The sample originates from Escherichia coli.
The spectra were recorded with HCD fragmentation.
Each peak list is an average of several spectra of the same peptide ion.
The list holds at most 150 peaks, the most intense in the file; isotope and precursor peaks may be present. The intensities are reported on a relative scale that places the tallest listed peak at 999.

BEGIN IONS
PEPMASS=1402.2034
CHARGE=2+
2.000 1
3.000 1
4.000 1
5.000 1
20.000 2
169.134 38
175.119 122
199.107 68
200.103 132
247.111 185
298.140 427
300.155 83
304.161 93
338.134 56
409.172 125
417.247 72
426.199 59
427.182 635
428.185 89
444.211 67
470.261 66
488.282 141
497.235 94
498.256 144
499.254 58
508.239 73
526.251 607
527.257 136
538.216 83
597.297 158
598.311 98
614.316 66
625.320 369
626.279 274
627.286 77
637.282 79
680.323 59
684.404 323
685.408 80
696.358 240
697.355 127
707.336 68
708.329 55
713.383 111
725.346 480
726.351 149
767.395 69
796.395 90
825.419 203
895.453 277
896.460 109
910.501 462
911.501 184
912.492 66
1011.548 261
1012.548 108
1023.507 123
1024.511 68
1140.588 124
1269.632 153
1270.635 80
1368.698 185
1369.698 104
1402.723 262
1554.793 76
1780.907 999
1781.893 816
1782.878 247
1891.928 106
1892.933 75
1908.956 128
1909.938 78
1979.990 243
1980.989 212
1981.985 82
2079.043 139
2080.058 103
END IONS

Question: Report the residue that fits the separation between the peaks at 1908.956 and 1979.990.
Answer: A residue mass of 71.037, that of alanine (A), matches the observed gap of 71.034.

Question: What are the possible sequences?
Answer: AQPEAEVVAQPESVVEETPEPVAIER, confident

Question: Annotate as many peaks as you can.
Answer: y16 at 1780.91, y16 isotope at 1781.89, internal PEAE at 427.18, internal PEAEV at 526.25, b7 at 725.35, y8 at 910.50, internal PEA at 298.14, internal PEAEVV at 625.32, y6 at 684.40, b9 at 895.45, b6 at 626.28, y9 at 1011.55, y16 2nd isotope at 1782.88, y18 at 1979.99, y18 isotope at 1980.99, y12 at 1368.70, y8 isotope at 911.50, y11 at 1269.63, b7 isotope at 726.35, y4 at 488.28, y19 at 2079.04, internal PEAEV isotope at 527.26, b2 at 200.10, y17 at 1908.96, a7 at 697.36, b4-NH3 at 409.17, y10 at 1140.59, b10 at 1023.51, y1 at 175.12, b9 isotope at 896.46, y9 isotope at 1012.55, y17-NH3 at 1891.93, y12 isotope at 1369.70, y19 isotope at 2080.06, b5 at 497.24, y2 at 304.16, internal PEAE isotope at 428.19, internal AEV at 300.16, y18 2nd isotope at 1981.99, y11 isotope at 1270.64, y6 isotope at 685.41, y17 isotope at 1909.94, b6 isotope at 627.29, y14 at 1554.79, y17-NH3 isotope at 1892.93, y3 at 417.25, b7-H2O at 707.34, internal TP at 199.11, b10 isotope at 1024.51, y8 2nd isotope at 912.49, b4 at 426.20, b7-H2O isotope at 708.33

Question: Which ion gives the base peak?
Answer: Peak at m/z 1780.907, assigned y16: the last 16 residues (PESVVEETPEPVAIER), charge 1+.

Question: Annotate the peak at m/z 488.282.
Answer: m/z 488.282: y4, the last 4 residues (AIER), charge 1+.